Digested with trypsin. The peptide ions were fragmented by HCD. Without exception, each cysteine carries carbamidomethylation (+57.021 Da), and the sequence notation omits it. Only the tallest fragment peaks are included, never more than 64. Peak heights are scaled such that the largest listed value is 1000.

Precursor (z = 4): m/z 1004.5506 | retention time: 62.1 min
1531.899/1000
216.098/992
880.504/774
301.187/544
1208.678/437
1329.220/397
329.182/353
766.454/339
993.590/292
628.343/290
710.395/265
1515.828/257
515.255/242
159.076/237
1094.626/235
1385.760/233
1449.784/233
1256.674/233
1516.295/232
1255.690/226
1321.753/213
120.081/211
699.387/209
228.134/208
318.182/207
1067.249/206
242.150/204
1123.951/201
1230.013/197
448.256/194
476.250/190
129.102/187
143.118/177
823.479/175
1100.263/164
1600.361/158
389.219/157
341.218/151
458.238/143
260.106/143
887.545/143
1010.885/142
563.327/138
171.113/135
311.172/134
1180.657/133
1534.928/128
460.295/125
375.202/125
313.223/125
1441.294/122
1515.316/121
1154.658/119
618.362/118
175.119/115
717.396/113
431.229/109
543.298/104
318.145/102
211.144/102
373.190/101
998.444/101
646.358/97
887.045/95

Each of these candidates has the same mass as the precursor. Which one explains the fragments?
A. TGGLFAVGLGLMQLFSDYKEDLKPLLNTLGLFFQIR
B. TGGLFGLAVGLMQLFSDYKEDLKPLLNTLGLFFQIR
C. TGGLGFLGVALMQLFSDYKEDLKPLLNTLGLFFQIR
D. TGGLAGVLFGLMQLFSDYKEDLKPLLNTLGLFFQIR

It is B, TGGLFGLAVGLMQLFSDYKEDLKPLLNTLGLFFQIR. The counts of b and y ions that match are 27 for A, 29 for B, 23 for C and 23 for D.

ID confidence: almost certain, 99%
Annotated peaks: 120.081 F immonium, 143.118 int GL-CO, 159.076 b2, 171.113 int GL, 175.119 y1, 211.144 int PL, 216.098 b3, 228.134 int LN, 242.150 int QL, 260.106 int MQ, 301.187 a4, 311.172 b4-H2O, 318.182 int GLF, 329.182 b4, 341.218 int LLN, 373.190 int LMQ, 375.202 int GGLF, 389.219 int QLF, 448.256 a5, 458.238 b5-H2O, 476.250 b5, 515.255 b6-H2O, 563.327 y4, 618.362 a7, 628.343 b7-H2O, 646.358 b7, 699.387 b8-H2O, 710.395 y5, 717.396 b8, 766.454 y13++, 823.479 y6, 880.504 y7, 887.045 y15++, 887.545 y15++ isotope, 993.590 y8, 1067.249 y27+++, 1094.626 y9, 1100.263 y28+++, 1123.951 y29+++, 1154.658 y19++, 1180.657 y31+++, 1208.678 y10, 1255.690 y21++, 1321.753 y11, 1329.220 y22++, 1385.760 y23++, 1441.294 y24-NH3++, 1449.784 y24++, 1515.316 y25++, 1515.828 y25++ isotope, 1531.899 y13, 1600.361 y27++